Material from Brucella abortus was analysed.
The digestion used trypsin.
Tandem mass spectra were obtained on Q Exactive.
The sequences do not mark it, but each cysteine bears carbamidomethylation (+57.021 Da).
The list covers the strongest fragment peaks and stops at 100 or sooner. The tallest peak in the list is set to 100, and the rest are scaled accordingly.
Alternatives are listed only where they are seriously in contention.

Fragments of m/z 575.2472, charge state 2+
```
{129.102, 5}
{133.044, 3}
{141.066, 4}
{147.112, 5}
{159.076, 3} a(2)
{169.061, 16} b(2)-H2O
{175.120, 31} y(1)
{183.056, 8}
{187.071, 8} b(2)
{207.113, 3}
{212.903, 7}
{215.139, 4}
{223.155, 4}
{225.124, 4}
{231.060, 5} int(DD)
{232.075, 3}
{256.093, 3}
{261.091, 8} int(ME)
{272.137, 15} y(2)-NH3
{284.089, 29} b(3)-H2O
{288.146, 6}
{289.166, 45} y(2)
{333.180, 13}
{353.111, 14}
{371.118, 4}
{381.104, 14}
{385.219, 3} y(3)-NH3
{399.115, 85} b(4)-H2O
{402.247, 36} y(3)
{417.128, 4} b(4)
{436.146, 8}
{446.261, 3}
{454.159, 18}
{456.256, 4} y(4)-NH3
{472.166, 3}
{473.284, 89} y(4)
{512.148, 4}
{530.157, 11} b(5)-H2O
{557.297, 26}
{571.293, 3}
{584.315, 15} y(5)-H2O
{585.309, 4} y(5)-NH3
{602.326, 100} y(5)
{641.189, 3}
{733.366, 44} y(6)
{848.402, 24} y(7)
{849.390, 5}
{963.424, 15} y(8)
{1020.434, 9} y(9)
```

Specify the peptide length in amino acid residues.
10 residues long.

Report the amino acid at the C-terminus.
Residue: arginine (R).

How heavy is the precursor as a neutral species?
By the relation M = (m/z − 1.00728) × 2, M is 1148.480 Da.

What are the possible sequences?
{"EGDDMEAINR": 0.99}

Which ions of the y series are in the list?
y1, y2, y3, y4, y5, y6, y7, y8 and y9.

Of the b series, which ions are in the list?
b2 and b4.